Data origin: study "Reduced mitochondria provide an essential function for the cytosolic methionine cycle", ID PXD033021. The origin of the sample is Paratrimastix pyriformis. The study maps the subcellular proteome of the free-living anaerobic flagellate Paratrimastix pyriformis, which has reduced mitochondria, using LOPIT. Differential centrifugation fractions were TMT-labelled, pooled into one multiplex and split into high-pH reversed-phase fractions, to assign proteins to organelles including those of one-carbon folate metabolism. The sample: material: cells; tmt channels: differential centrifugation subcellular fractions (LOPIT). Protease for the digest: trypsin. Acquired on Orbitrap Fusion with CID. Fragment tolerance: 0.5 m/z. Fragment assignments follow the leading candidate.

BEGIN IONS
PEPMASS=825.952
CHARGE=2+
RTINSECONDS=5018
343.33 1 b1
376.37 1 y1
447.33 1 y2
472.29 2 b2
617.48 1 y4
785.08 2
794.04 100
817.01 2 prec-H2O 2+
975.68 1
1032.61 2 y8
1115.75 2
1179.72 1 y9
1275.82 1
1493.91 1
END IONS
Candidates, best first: {"[+229.1629]-LEM[+15.9949]GPC[+57.0215]TGLAK[+229.1629]": "strong"}
Elemental formula: C65[13C]8H125N15[15N]2O21S2; Intensity explained: 11%; Backbone bonds with an ion: 6 of 10; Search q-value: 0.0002; Protein: Tenascin (PAPYR_951, A0ABQ8UT77); Observed mass: 1649.889 Da